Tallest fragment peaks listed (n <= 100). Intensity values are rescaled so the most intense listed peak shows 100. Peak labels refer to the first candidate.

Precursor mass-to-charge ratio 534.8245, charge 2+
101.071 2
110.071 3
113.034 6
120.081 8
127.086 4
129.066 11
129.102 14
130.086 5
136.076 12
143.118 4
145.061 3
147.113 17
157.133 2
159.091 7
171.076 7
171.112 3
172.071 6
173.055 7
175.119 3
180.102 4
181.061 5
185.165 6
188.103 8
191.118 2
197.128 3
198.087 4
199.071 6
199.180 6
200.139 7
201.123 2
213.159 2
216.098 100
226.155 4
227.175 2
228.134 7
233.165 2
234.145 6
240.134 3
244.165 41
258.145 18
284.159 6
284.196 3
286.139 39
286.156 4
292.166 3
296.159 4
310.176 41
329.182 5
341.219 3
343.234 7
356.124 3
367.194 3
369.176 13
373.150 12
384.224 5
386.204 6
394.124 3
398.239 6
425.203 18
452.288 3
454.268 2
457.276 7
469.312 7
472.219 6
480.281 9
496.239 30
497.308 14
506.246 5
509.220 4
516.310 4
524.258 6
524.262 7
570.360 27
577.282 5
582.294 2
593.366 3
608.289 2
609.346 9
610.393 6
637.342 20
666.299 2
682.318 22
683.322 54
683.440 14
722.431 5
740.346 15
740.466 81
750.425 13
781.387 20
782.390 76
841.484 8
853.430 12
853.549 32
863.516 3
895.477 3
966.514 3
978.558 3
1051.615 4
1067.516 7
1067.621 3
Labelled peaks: y1 = 147.113, y2 = 244.165, y4 = 469.312, y5 = 570.360, y7 = 740.466, b2 = 258.145, b3 = 329.182, y1-18 = 129.102, y1-17 = 130.086, y2-18 = 226.155, y4-17 = 452.288, b2-18 = 240.134
Candidates, best first:
- KEALGTPKPK (prob. 75%)
- KEAGLTPKPK (prob. 20%)
These differ by one swap of neighbours.

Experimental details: The material is from Nicotiana benthamiana. Sample details: material: leaf nuclear fractions and isolated Cajal bodies; extract: fluorescence-activated sorted nuclei and particles, crosslink reversed; method: label-free, Orbitrap Exploris 480, top20 HCD; pooled peak list. Protease for the digest: trypsin. Note that fragments of known charge are reported as if singly charged.